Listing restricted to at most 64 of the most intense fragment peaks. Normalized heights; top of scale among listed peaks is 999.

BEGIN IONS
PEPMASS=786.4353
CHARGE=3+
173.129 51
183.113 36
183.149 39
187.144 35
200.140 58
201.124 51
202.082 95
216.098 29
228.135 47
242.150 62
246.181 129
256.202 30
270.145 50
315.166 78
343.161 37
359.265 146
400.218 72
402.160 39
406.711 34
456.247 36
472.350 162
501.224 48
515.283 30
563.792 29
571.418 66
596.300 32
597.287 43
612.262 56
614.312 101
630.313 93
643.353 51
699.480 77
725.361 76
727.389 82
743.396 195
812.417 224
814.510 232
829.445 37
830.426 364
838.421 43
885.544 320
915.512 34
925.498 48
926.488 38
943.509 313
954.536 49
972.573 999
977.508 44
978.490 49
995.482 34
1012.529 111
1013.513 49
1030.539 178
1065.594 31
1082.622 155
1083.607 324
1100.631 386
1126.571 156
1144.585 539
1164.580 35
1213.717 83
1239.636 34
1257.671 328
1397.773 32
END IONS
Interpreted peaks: 173.129 = LS-CO internal; 183.113 = LS-H2O internal; 200.140 = NL-CO internal; 201.124 = LS internal; 202.082 = SN internal; 216.098 = QS internal; 228.135 = NL internal; 242.150 = LQ internal; 246.181 = y(2); 315.166 = ISN internal; 343.161 = DQV internal; 359.265 = y(3); 400.218 = b(4); 402.160 = QSAD internal; 406.711 = b(8)-H2O++; 456.247 = DQVL internal; 472.350 = y(4); 563.792 = b(11)-H2O++; 571.418 = y(5); 630.313 = b(6); 699.480 = y(6); 743.396 = b(7); 812.417 = b(8)-H2O; 814.510 = y(7); 830.426 = b(8); 885.544 = y(8); 915.512 = a(9); 925.498 = b(9)-H2O; 926.488 = b(9)-NH3; 943.509 = b(9); 972.573 = y(9); 1012.529 = b(10)-H2O; 1013.513 = b(10)-NH3; 1030.539 = b(10); 1082.622 = y(10)-H2O; 1083.607 = y(10)-NH3; 1100.631 = y(10); 1126.571 = b(11)-H2O; 1144.585 = b(11); 1213.717 = y(11); 1257.671 = b(12); 1397.773 = y(13)-NH3
Possible sequences:
* KVGN[+0.9840]TELSISNLQSADQVLLVK [0.95]
Calculated monoisotopic mass: 2356.2850 Da; Error: -0.4 ppm; Matched intensity: 86%; Backbone bonds with an ion: 16 of 21; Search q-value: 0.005; Order not fixed by the main ion series: K1-N4, T5-E6, V21-K22

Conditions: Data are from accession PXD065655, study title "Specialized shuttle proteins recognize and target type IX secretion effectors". This sample is of Flavobacterium johnsoniae origin. Conditions of this sample: strain: CJ1827 (streptomycin-resistant derivative of ATCC 17061); material: cell lysate; medium: Casitone Yeast Extract (CYE); extract: anti-GFP co-immunoprecipitation after DSSO cross-linking. The protein sample was treated with trypsin for digestion. Tandem mass spectra were obtained on Q Exactive Plus. Charge deconvolution was applied to those fragments whose charge was readable.